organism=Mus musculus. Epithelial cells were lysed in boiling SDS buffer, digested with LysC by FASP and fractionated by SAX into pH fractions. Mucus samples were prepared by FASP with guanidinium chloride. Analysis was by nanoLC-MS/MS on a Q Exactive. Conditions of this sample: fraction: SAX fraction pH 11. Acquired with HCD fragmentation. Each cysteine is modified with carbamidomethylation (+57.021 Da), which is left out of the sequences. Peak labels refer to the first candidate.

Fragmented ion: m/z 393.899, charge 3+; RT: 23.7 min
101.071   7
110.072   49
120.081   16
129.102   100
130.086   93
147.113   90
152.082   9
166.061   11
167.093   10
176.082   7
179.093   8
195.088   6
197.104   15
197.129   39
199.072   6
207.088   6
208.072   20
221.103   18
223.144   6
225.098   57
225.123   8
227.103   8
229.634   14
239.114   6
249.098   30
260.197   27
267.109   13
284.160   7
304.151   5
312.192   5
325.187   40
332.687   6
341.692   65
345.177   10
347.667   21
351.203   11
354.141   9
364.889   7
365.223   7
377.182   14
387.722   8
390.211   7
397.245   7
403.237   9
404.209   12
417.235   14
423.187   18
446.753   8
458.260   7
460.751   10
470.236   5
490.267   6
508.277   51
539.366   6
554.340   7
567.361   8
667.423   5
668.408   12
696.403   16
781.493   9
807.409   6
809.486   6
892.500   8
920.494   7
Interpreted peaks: {"y1": 147.113, "y2": 260.197, "y9^3": 364.889, "b2": 225.098, "b3": 354.141, "b6^2": 347.667, "b7": 807.409, "b7^2": 404.209, "b8": 920.494, "b8^2": 460.751, "y1-H2O": 129.102, "y1-NH3": 130.086, "b2-H2O": 207.088, "a2": 197.104, "a8": 892.500, "internal ESPR": 470.236, "Imm-H": 110.072, "y9^3+i": 365.223}
Sequence: SHESPRLLIK, probability 0.99
Formula: C52H90N16O15 | Explained intensity: 47% | Order not shown by the fragments: S4-R6